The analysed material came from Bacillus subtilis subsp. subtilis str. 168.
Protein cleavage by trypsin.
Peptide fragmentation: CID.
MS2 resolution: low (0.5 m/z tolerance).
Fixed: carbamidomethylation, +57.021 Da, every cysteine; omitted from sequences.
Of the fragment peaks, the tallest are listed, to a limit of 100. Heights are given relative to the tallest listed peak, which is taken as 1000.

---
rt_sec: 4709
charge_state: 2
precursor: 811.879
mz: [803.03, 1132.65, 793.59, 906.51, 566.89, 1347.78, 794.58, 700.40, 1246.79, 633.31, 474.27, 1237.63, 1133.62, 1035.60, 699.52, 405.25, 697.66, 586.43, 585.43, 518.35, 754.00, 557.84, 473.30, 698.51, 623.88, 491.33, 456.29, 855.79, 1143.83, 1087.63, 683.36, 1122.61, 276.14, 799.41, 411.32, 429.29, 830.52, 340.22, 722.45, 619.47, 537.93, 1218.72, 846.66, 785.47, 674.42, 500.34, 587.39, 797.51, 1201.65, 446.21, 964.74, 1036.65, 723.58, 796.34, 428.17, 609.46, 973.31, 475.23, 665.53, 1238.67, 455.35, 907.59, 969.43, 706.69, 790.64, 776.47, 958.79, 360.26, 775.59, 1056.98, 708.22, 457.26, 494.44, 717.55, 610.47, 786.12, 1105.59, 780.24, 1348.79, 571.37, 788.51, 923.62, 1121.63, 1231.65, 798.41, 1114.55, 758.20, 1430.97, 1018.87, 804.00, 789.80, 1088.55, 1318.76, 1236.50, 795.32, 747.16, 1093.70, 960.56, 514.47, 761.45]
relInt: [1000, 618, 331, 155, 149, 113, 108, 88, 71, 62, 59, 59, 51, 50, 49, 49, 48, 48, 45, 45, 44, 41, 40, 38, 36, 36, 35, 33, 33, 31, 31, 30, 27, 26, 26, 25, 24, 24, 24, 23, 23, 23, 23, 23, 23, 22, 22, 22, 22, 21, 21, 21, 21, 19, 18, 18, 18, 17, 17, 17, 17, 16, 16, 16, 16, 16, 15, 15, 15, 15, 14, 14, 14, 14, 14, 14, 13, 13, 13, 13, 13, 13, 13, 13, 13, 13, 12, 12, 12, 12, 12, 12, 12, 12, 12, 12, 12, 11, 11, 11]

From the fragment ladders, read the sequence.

The neutral mass calculated from the precursor m/z 811.879 and charge 2+ is 1621.743 Da.

The y series goes from the C-terminus, and its starting value is water plus a proton (19.018):
y? 405.25: +386.23 = an unresolved gap
y? 518.35: +113.10 = L/I
y? 633.31: +114.96 = D
y? 793.59: +160.28 = C(+57.02)
y? 906.51: +112.92 = L/I
y? 1035.60: +129.09 = E
y? 1132.65: +97.05 = P
y? 1246.79: +114.14 = N
y? 1347.78: +100.99 = T
From the final y ion to the full peptide (MH+): 274.97 = possibly C(+57.02) + D, or F + K/Q, or K/Q + M(+15.99)

The b ladder begins at 1.007 (a proton) and is read from the N-terminus:
b2 276.14: +275.13 = possibly C(+57.02) + D, or F + K/Q, or K/Q + M(+15.99)
b4 491.33: +215.19 = possibly K/Q + S, or N + T
b? 830.52: +339.19 = an unresolved gap
b? 1218.72: +388.20 = an unresolved gap
Remainder from the last b ion to MH+ minus water: 386.02 = an unresolved gap

Result: [275.13]TNPELCDL[386.23], incomplete where a mass is shown. L stands for leucine or isoleucine, which have the same mass.

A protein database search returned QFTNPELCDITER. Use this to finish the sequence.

275.13 Da is QF, whose residues add up to 275.127.
386.23 Da is TER, whose residues add up to 386.191.
Calculated mass 1621.741 Da; observed 1621.743 Da.

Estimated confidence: 99%
Fragment matches:
m/z 405.25: y3 +TER
m/z 518.35: y4 +I
m/z 633.31: y5 +D
m/z 793.59: y6 +C
m/z 906.51: y7 +L
m/z 1035.60: y8 +E
m/z 1132.65: y9 +P
m/z 566.89: y9^2+
m/z 1246.79: y10 +N
m/z 623.88: y10^2+
m/z 1347.78: y11 +T
m/z 674.42: y11^2+
m/z 276.14: b2 +QF
m/z 491.33: b4 +TN
m/z 830.52: b7 +PEL
m/z 1218.72: b10 +CDI
m/z 500.34: y4-18
m/z 473.30: b4-18
m/z 474.27: b4-17
m/z 699.52: b6-18
m/z 700.40: b6-17
m/z 1087.63: b9-18
m/z 1201.65: b10-17
m/z 803.03: prec-18^2+
m/z 475.23: b4-17 isotope
m/z 794.58: y6 isotope
m/z 907.59: y7 isotope
m/z 1036.65: y8 isotope
m/z 1133.62: y9 isotope
m/z 1348.79: y11 isotope